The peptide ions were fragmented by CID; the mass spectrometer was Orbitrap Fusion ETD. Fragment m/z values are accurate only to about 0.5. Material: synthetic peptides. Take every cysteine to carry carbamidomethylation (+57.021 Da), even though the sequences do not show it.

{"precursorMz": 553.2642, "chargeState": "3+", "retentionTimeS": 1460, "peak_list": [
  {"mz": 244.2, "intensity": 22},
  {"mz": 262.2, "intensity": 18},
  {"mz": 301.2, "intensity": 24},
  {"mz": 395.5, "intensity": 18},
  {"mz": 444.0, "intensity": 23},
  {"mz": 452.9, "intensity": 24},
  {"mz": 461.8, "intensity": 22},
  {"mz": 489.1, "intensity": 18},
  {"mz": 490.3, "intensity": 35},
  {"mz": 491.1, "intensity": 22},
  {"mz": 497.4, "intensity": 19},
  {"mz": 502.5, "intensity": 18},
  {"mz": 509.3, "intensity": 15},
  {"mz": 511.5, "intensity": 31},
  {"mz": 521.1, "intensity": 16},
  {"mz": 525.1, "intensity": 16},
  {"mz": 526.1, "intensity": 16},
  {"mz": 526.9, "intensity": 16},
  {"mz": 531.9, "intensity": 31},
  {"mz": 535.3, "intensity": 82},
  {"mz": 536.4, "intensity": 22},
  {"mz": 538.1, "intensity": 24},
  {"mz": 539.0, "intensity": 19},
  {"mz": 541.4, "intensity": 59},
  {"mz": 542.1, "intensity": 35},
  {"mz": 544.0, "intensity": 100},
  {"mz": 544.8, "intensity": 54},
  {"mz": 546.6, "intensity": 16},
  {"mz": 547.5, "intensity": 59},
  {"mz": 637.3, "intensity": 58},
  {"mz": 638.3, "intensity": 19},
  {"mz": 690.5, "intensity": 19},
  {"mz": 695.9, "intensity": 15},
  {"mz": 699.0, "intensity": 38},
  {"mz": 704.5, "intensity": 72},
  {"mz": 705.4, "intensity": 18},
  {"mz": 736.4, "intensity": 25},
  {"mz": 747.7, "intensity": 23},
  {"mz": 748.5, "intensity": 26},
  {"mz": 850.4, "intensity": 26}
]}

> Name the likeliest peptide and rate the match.
YSLRNSSNVM[Oxidation]LDDK
Assignment confidence: fairly high

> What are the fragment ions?
y2-H2O (244.2), y2 (262.2), b8-H2O(2+) (452.9), b8(2+) (461.8), y4 (490.3), b9(2+) (511.5), prec-H2O(3+) (547.5), y5 (637.3), y5 13C (638.3), b12(2+) (699.0), y12(2+) (704.5), y6 (736.4), y7 (850.4)

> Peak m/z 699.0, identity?
You are looking at b12(2+) at m/z 699.0, which corresponds to the first 12 residues (YSLRNSSNVMLD), charge 2+.

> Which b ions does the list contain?
b8, b9 and b12.

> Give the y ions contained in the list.
y2, y4, y5, y6, y7 and y12.